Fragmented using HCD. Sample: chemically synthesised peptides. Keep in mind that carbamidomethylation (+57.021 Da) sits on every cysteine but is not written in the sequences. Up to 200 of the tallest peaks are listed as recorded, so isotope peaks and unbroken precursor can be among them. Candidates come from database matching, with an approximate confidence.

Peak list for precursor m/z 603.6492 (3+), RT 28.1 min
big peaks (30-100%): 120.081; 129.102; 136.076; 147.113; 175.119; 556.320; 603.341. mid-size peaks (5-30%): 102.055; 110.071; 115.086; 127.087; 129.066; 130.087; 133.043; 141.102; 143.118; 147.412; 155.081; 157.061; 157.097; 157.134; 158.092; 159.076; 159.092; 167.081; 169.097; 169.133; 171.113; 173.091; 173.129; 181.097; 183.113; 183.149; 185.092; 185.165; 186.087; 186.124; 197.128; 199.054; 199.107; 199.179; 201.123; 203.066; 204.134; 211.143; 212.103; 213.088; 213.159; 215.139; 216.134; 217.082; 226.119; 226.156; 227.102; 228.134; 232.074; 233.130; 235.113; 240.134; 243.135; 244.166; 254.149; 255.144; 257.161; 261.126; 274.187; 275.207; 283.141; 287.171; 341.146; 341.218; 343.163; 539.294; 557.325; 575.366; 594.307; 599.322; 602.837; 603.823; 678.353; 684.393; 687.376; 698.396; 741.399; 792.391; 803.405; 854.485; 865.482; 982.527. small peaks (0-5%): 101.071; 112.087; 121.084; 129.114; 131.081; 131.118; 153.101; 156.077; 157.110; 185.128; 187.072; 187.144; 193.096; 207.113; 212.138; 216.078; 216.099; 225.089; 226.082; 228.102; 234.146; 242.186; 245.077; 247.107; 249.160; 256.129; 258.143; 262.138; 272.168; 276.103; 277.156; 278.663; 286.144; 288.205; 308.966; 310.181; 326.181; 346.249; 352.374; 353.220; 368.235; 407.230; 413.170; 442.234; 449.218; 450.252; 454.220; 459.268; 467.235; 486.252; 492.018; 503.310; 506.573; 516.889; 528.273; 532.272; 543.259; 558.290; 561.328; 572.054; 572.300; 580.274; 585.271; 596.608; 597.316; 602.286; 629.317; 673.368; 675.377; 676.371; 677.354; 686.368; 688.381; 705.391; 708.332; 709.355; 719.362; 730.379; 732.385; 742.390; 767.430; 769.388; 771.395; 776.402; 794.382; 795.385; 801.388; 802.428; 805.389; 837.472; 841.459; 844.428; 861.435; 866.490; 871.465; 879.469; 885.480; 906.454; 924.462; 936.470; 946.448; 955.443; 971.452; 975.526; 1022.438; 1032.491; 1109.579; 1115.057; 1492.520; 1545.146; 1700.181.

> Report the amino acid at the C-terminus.
R, that is, arginine.

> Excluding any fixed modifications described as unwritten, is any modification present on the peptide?
No modifications to list.

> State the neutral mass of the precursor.
The expression (m/z − 1.00728) × 3 evaluates to 1807.926 Da.

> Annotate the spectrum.
y1 (175.119); y2 (274.187); y4 (459.268); y5 (556.320); y5²⁺ (278.663); y7 (741.399); y8 (854.485); b2 (159.076); b3 (287.171); b6 (572.300); b8 (792.391); b9 (955.443); y1-H2O (157.110); y1-NH3 (158.092); y2-NH3 (257.161); y5-NH3 (539.294); a2 (131.081); internal GQP (283.141); immonium Q (101.071); immonium E (102.055); immonium R-NH3 (112.087); immonium R (129.114); immonium Y (136.076); y5 isotope (557.325)

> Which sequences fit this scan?
TGKVGEYGYLGQPNAVR (0.99)

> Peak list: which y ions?
y1, y2, y4, y5, y7 and y8.

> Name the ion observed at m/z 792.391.
The ion at m/z 792.391 is b8, corresponding to the first 8 residues (TGKVGEYG), charge 1+.

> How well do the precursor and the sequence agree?
theoretical_mz=603.6478; error=+2.2 ppm.